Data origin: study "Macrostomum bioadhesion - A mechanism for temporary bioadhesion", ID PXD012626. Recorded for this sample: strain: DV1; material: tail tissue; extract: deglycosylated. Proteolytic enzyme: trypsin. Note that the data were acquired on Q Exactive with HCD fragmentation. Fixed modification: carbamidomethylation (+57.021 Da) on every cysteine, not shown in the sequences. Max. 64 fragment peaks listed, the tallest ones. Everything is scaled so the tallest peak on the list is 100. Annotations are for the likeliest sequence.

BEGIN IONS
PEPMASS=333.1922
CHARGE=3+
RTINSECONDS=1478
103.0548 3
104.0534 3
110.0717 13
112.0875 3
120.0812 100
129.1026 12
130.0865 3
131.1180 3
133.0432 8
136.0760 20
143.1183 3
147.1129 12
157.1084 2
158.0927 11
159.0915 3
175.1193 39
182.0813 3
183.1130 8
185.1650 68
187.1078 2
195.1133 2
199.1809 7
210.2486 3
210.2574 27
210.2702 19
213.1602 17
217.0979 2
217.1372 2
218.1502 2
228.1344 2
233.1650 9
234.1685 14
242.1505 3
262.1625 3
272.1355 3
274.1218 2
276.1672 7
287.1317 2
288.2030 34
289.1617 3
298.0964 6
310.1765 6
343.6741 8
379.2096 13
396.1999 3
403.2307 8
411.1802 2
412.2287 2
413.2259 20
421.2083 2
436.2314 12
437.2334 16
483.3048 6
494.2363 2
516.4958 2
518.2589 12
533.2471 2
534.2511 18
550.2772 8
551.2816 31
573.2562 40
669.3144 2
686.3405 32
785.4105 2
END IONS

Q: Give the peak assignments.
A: H immonium (110.07); R-17 immonium (112.09); C(cam) immonium (133.04); y1-18 (157.11); y1-17 (158.09); y1 (175.12); a2 (185.17); b2 (213.16); y2 (276.17); y4^2+ (287.13); y5^2+ (343.67); y3-17 (396.20); LCH internal (411.18); b7^2+ (412.23); y3 (413.23); y4 (573.26); y5-17 (669.31); y5 (686.34); y6 (785.41)

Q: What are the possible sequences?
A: VLVLCHTR
Match confidence: 99%

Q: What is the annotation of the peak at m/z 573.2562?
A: The peak at m/z 573.2562 comes from y4, that is, the last 4 residues (CHTR), charge 1+.

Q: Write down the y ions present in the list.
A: y1, y2, y3, y4, y5 and y6.

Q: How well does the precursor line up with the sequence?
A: The m/z should be 333.1919 in theory, so the error is +0.9 ppm.